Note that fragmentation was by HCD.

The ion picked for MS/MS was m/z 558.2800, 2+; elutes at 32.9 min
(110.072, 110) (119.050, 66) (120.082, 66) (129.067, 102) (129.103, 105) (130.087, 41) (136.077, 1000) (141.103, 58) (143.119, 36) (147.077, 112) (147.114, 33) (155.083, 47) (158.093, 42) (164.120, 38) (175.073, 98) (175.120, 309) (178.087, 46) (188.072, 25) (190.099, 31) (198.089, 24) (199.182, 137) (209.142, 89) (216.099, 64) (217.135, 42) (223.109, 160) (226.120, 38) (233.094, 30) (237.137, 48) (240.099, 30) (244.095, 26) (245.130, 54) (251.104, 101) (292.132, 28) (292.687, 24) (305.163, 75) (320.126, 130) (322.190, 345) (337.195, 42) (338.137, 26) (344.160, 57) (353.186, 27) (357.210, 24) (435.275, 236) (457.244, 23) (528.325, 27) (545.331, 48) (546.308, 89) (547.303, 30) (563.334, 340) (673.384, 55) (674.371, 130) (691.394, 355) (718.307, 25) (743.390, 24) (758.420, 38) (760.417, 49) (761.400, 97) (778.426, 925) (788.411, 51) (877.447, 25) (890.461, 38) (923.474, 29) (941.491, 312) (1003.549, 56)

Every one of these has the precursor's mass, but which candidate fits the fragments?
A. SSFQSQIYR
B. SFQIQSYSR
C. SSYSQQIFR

SSYSQQIFR, choice C.

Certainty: secure
Identified fragments: 120.08 imm F; 136.08 imm Y; 147.08 a2; 158.09 y1-NH3; 175.07 b2; 175.12 y1; 198.09 SQ-H2O internal; 216.10 SQ internal; 223.11 SY-CO internal; 233.09 SY-H2O internal; 251.10 SY internal; 305.16 y2-NH3; 320.13 b3-H2O; 322.19 y2; 338.14 b3; 344.16 SQQ internal; 435.28 y3; 457.24 SQQI internal; 546.31 y4-NH3; 563.33 y4; 674.37 y5-NH3; 691.39 y5; 760.42 y6-H2O; 761.40 y6-NH3; 778.43 y6; 923.47 y7-H2O; 941.49 y7